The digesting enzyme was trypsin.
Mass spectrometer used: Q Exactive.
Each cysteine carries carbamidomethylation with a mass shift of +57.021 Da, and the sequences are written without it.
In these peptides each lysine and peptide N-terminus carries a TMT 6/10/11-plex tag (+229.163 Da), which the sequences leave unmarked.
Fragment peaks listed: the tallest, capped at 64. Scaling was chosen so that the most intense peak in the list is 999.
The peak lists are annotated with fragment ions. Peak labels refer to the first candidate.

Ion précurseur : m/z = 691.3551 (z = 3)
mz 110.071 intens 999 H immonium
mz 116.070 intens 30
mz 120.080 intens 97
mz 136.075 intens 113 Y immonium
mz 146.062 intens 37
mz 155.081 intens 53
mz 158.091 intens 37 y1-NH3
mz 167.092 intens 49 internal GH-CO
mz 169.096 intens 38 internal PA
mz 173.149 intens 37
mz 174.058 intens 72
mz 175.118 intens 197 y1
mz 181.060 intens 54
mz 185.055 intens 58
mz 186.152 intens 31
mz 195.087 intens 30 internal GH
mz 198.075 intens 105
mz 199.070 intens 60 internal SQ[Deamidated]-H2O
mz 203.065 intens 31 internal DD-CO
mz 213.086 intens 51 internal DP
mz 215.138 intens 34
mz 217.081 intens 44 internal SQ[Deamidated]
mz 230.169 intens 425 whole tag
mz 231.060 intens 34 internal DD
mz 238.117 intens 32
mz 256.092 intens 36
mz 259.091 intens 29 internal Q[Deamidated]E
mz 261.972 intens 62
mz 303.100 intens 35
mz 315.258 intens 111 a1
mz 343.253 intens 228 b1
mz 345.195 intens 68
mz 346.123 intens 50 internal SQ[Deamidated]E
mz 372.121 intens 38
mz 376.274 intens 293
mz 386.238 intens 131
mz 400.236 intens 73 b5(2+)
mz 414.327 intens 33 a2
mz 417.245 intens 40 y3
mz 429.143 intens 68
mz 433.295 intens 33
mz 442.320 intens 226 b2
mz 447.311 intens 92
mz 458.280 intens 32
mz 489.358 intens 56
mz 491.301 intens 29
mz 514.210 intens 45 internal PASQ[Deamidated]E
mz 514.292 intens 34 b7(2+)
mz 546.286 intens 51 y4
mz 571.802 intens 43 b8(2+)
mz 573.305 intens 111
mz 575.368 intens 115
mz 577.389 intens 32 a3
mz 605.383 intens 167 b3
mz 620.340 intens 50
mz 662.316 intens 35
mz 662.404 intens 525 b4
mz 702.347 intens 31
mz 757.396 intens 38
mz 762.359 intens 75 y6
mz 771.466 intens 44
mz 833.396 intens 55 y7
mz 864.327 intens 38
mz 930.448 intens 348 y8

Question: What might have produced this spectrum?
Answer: IVYGHLDDPASQ[Deamidated]EIER
Probability: 0.98

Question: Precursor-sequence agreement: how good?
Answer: The theoretical m/z is 691.3548, which gives an error of +0.5 ppm.